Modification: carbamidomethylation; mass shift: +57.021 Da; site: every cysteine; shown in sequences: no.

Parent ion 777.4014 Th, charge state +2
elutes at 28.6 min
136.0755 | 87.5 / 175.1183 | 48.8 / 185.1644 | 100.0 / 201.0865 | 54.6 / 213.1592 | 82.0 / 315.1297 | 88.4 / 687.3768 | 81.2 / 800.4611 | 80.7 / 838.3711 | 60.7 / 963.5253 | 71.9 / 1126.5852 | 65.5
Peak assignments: Imm-Y = 136.08; y1 = 175.12; internal-LV-CO = 185.16; b2 = 201.09; internal-LV = 213.16; b3 = 315.13; y6 = 687.38; y7 = 800.46; y8 = 963.53; y9 = 1126.59
Peptide matches:
- AENIYYIGDLVQR [confident, 99%]
PTMs: none
Chemical formula: C70H108N18O22
Calculated mass: 1552.7886 Da
Error: -0.2 ppm
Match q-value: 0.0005
Precursor neutral mass: 1552.788 Da
Order not fixed by the main ion series: A1-E2, G8-Q12

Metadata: Digestion was done with trypsin. Mass spectrometer: Orbitrap Astral.